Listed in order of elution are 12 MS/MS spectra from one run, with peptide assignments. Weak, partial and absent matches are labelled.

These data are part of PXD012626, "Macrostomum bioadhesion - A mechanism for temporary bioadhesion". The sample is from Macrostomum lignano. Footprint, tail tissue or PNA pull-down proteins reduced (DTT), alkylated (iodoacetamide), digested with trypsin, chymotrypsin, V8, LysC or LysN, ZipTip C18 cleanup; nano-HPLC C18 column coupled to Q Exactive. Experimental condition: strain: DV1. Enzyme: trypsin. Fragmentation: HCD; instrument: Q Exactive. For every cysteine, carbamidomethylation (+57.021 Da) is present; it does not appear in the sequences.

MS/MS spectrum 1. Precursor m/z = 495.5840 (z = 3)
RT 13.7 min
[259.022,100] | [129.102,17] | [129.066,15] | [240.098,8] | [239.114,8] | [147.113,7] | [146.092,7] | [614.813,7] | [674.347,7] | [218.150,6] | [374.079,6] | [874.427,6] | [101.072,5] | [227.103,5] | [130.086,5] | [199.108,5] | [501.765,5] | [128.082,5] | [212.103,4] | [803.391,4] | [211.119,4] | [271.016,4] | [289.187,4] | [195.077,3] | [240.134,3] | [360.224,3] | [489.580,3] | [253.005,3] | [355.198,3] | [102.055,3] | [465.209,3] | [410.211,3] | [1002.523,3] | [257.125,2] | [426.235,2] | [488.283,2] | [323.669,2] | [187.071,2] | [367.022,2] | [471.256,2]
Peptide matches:
1) QQLNASADDQPVAK | 60%
2) another sequence or form | 40%
Fragment assignments: 147.113 = y1; 218.150 = y2; 614.813 = y12(2+); 410.211 = y12(3+); 257.125 = b2; 129.102 = y1-H2O; 130.086 = y1-NH3; 239.114 = b2-H2O; 240.098 = b2-NH3; 101.072 = a1; 489.580 = prec-H2O(3+)

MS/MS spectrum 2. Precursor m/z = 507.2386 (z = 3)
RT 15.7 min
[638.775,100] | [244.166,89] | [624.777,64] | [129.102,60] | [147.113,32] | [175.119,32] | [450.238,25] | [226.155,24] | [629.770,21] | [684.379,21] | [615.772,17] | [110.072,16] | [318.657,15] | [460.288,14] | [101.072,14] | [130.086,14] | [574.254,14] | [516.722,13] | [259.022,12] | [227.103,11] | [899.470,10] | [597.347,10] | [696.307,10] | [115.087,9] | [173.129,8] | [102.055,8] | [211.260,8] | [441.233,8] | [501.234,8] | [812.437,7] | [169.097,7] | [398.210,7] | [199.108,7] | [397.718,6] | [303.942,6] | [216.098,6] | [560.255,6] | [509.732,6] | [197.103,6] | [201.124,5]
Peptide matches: unknown
Part of the spectrum fits: ISQSHTIAR, 2+, precursor 506.78. Ions: 175.119 = y1; 201.124 = b2; 460.288 = y4; 597.347 = y5; 684.379 = y6; 812.437 = y7; 899.470 = y8

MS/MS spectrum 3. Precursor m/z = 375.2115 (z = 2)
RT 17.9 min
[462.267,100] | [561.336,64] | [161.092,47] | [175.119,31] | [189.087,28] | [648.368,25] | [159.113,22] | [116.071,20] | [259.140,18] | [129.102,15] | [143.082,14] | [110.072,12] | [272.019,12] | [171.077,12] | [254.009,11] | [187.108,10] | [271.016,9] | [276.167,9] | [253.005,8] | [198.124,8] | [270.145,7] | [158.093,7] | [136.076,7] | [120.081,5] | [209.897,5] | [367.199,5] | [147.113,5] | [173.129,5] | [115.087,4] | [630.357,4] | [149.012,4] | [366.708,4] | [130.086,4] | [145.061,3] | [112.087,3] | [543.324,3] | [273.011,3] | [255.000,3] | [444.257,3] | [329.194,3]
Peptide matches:
1) TSVSVTR | 90%
PTMs: none; Molecular formula: C30H56N10O12; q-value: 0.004
Fragment assignments: 175.119 = y1; 276.167 = y2; 462.267 = y4; 561.336 = y5; 648.368 = y6; 189.087 = b2; 158.093 = y1-NH3; 259.140 = y2-NH3; 444.257 = y4-H2O; 543.324 = y5-H2O; 630.357 = y6-H2O; 171.077 = b2-H2O; 270.145 = b3-H2O; 161.092 = a2; 159.113 = internal SV-CO; 187.108 = internal SV; 112.087 = imm(R-NH3)

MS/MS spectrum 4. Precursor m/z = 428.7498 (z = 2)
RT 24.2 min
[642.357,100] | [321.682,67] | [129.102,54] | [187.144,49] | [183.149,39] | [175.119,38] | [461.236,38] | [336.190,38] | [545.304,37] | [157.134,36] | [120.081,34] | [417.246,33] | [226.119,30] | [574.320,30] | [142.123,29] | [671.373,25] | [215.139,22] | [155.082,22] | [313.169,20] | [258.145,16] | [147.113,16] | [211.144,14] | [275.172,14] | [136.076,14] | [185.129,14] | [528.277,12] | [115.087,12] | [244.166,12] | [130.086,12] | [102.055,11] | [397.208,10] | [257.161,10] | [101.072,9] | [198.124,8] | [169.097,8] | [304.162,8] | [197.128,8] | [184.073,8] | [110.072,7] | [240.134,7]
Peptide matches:
1) ITPQIER | 90%
PTMs: none; Molecular formula: C37H65N11O12; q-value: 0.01
Fragment assignments: 175.119 = y1; 304.162 = y2; 417.246 = y3; 545.304 = y4; 642.357 = y5; 321.682 = y5(2+); 215.139 = b2; 528.277 = y4-NH3; 313.169 = y5-NH3(2+); 197.128 = b2-H2O; 187.144 = a2; 198.124 = internal PQ-CO; 226.119 = internal PQ; 101.072 = imm(Q); 102.055 = imm(E)

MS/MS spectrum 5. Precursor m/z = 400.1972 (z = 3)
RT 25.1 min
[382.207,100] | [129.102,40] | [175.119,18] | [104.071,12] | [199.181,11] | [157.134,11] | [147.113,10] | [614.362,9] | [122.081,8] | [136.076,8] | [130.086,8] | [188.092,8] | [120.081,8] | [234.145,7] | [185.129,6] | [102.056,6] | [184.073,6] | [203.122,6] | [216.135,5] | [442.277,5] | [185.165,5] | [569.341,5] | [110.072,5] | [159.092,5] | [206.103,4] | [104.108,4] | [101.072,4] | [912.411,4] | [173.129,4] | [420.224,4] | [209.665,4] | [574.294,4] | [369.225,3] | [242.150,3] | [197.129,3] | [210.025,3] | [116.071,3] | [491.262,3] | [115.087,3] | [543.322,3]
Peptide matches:
1) ASKYEEAWSK | 90%
PTMs: none; Molecular formula: C54H79N13O18; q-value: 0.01; From protein: UspA domain-containing protein (BOX15_Mlig030568g1, A0A267FK68)
Fragment assignments: 147.113 = y1; 234.145 = y2; 420.224 = y3; 491.262 = y4; 912.411 = y7; 129.102 = y1-H2O; 130.086 = y1-NH3; 216.135 = y2-H2O; 102.056 = imm(E); 136.076 = imm(Y); 159.092 = imm(W)

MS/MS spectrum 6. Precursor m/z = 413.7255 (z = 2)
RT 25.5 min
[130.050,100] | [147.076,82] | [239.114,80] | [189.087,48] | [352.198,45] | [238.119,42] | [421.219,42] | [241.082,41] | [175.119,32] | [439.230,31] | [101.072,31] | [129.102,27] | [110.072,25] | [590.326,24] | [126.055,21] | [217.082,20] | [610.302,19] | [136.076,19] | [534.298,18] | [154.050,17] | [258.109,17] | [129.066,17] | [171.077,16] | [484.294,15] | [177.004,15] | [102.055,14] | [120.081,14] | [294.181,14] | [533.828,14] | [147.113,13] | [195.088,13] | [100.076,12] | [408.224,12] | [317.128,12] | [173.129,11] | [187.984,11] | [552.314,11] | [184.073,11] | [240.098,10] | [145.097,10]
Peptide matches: no peptide assigned

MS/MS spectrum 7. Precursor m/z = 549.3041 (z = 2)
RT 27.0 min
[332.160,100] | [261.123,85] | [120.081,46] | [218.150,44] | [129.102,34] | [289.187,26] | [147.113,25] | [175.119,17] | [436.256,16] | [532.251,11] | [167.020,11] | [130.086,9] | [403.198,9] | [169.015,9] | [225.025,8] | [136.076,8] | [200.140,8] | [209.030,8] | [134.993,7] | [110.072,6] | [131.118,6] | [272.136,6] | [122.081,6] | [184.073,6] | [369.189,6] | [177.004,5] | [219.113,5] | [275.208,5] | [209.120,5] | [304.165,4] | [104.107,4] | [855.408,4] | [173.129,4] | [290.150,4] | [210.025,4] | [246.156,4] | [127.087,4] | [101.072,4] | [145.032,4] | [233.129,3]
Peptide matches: not identified

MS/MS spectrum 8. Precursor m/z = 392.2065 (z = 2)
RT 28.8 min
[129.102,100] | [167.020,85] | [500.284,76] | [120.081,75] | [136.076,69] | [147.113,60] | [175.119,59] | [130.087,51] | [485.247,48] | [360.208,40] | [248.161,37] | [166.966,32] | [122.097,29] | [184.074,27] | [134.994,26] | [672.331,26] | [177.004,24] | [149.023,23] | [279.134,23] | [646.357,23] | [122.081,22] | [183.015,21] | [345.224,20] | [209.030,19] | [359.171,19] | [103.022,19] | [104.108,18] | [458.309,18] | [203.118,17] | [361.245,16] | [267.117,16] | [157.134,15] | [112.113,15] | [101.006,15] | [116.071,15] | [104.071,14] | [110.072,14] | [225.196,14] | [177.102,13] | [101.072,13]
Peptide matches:
1) M[+15.9949]FGAITK | 55%
2) another sequence or form | 45%
Fragment assignments: 147.113 = y1; 248.161 = y2; 361.245 = y3; 129.102 = y1-H2O; 130.087 = y1-NH3; 359.171 = b4-CH4SO; 267.117 = a2; 360.208 = prec-CH4SO(2+); 120.081 = imm(F)

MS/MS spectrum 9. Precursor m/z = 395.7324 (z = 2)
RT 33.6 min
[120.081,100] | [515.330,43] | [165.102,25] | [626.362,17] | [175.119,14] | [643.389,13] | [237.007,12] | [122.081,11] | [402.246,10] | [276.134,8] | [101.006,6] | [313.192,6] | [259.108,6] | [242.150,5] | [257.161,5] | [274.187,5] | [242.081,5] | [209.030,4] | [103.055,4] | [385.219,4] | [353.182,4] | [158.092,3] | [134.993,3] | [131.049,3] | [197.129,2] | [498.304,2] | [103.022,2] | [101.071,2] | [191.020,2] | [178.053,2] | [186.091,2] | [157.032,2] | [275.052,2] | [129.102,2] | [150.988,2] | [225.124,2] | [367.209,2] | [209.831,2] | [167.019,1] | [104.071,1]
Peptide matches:
1) FQAGVLR | 55%
2) another sequence or form | 45%
Fragment assignments: 175.119 = y1; 515.330 = y5; 643.389 = y6; 276.134 = b2; 158.092 = y1-NH3; 498.304 = y5-NH3; 626.362 = y6-NH3; 259.108 = b2-NH3; 101.071 = imm(Q); 120.081 = imm(F)

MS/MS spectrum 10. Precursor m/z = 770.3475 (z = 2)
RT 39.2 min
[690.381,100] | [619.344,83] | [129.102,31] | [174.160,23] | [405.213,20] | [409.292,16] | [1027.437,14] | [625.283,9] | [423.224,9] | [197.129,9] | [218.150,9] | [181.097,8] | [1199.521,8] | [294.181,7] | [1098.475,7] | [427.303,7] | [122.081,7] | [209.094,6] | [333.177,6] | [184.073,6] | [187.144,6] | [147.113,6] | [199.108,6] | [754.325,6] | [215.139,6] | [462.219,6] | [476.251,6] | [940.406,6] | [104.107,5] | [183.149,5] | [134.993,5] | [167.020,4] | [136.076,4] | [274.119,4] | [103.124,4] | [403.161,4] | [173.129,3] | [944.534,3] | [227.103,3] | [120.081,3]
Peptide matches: not identified

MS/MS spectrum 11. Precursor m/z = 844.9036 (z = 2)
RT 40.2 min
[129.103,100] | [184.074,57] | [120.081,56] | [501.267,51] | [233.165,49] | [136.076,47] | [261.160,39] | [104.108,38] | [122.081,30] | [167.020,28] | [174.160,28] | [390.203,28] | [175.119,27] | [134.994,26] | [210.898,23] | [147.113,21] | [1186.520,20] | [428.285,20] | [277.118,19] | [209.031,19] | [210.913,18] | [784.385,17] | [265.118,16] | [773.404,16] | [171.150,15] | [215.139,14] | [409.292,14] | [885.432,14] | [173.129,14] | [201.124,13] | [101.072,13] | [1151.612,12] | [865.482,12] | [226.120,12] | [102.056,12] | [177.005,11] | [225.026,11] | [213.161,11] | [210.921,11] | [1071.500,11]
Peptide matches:
1) IFELDADTGPEPQEK | 98%
PTMs: none; Molecular formula: C74H113N17O28; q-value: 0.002
Fragment assignments: 147.113 = y1; 501.267 = y4; 784.385 = y7; 885.432 = y8; 1071.500 = y10; 1186.520 = y11; 261.160 = b2; 390.203 = b3; 129.103 = y1-H2O; 233.165 = a2; 101.072 = imm(Q); 102.056 = imm(E); 120.081 = imm(F)

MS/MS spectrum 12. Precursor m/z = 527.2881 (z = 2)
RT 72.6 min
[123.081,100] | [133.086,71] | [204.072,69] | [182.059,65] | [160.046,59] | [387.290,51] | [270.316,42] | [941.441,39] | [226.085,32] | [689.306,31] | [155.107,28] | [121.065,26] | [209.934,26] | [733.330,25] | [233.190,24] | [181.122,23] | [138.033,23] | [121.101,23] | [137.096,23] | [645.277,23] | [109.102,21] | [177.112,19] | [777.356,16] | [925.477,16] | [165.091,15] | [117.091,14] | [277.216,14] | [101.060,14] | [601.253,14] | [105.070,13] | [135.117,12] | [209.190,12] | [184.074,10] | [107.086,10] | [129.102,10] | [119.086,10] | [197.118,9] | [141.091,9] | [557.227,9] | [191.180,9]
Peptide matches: none found